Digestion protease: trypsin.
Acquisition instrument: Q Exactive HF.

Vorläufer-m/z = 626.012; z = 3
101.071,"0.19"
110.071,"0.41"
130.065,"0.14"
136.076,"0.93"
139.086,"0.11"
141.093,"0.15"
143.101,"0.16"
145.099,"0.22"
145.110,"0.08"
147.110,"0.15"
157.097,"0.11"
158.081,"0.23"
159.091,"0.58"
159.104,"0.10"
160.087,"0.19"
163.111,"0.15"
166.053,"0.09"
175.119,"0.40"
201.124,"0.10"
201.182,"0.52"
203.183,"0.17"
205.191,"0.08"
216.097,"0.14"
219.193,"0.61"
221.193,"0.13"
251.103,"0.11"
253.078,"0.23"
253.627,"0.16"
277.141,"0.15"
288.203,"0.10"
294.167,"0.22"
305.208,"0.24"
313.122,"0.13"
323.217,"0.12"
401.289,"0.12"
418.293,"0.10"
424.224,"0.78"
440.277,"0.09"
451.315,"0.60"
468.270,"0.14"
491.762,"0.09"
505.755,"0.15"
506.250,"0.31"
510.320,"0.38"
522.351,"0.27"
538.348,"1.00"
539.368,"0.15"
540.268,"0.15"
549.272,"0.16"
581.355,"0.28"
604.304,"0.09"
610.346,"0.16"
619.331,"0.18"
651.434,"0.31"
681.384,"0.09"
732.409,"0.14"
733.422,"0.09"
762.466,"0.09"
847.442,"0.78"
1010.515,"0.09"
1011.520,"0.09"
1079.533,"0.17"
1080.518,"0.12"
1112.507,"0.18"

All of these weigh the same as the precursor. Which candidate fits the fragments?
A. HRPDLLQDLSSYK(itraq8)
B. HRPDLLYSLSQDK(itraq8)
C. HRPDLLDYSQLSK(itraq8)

C, HRPDLLDYSQLSK(itraq8). Matched b and y ions per candidate: 6 for A, 7 for B and 12 for C.

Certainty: 99%
Ions assigned: y1 at 451.315, y2 at 538.348, y3 at 651.434, b2 at 294.167, b4 at 506.250, b4++ at 253.627, b5 at 619.331, b6 at 732.409, b7 at 847.442, b7++ at 424.224, b8++ at 505.755, b9++ at 549.272, y4-NH3 at 762.466, b2-NH3 at 277.141, b9-H2O at 1079.533, b9-NH3 at 1080.518, b9-H2O++ at 540.268, int. LS at 201.124, int. SQ at 216.097, int. YS at 251.103, imm. Q at 101.071, imm. H at 110.071, imm. Y at 136.076